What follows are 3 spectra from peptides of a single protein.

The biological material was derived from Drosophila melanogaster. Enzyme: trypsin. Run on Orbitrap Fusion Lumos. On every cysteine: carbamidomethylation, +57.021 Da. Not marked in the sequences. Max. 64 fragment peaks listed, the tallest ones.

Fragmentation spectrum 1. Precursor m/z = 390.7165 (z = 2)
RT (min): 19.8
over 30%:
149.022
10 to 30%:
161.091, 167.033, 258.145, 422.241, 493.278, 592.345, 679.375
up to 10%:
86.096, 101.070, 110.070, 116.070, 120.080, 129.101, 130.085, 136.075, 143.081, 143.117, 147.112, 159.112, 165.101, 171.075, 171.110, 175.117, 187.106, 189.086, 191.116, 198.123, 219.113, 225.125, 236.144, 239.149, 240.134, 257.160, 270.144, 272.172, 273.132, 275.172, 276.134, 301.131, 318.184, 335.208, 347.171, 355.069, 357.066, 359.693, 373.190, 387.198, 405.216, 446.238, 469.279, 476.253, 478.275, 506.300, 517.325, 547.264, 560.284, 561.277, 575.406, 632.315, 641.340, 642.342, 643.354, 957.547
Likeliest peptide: TSVAFQK
Match probability: 0.99
Other possibilities: none
Matched peaks:
y1+ 147.112
y2+ 275.172
y3+ 422.241
y4+ 493.278
y5+ 592.345
y6+ 679.375
b2+ 189.086
y1-H2O+ 129.101
y1-NH3+ 130.085
y2-H2O+ 257.160
y2-NH3+ 258.145
y3-NH3+ 405.216
y4-NH3+ 476.253
b2-H2O+ 171.075
b3-H2O+ 270.144
a2+ 161.091
internal VAF 318.184
internal AFQ 347.171
internal VAFQ 446.238
Imm-Q 101.070
Imm-F 120.080

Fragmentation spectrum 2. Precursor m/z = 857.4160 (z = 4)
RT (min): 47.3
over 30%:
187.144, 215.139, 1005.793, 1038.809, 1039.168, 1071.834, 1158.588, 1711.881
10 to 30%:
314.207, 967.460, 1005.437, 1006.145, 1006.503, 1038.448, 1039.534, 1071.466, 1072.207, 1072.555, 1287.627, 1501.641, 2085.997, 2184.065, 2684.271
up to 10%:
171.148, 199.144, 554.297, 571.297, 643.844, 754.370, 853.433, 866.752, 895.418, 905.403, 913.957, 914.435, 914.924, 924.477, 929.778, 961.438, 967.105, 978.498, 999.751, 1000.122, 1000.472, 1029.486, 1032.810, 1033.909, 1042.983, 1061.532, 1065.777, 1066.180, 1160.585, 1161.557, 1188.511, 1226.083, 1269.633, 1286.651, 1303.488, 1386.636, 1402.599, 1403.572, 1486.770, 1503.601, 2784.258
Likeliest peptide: TIVVDNTSFEHVEEDPQTVQPHAVEYVTSR
Match probability: 0.99
Other possibilities: none
Matched peaks:
y6+ 754.370
y7+ 853.433
y8+ 924.477
y9+ 1061.532
y10+ 1158.588
y11+ 1286.651
y13+ 1486.770
y15+ 1711.881
y15+++ 571.297
y16++ 913.957
y18++ 1042.983
y19+ 2184.065
y23+ 2684.271
y23+++ 895.418
y25+++ 967.105
b2+ 215.139
b3+ 314.207
b23++ 1287.627
y11-NH3+ 1269.633
b25-H2O+ 2784.258
a2+ 187.144
internal VV-CO 171.148
internal VV 199.144
internal PQTVQ 554.297

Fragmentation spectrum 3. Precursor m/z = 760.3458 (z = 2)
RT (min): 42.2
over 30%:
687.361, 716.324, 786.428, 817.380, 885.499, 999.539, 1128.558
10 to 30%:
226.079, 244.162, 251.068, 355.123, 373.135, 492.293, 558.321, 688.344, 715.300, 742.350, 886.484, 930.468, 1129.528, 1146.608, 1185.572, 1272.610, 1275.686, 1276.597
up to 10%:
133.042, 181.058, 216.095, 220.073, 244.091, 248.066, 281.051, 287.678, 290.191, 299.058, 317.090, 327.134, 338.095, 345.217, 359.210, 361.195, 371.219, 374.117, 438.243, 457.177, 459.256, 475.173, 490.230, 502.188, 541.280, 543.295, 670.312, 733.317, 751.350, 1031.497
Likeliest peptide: CSSGPTLTPEEWR
Match probability: 0.99
Other possibilities: none
Matched peaks:
y2+ 361.195
y3+ 490.230
y5+ 716.324
y6+ 817.380
y7+ 930.468
y8+ 1031.497
y9+ 1128.558
y10+ 1185.572
y11+ 1272.610
b2+ 248.066
b3-H2O+ 317.090
b4-H2O+ 374.117
a1+ 133.042
a2+ 220.073
prec-H2O++ 751.350
Probably mixed in: ENEFNVVEVNTPK [z=2] - b2+ 244.091, y2+ 244.162, b3+ 373.135, y5+ 558.321, y6+ 687.361, y7+ 786.428, y8+ 885.499, y9+ 999.539, y10+ 1146.608

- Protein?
  Regulatory protein zeste (prod, Q7JNE1).

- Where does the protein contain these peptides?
  CSSGPTLTPEEWR (58-70), TSVAFQK (140-146), TIVVDNTSFEHVEEDPQTVQPHAVEYVTSR (201-230).

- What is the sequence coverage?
  Together they cover 50 out of 346 residues (14%).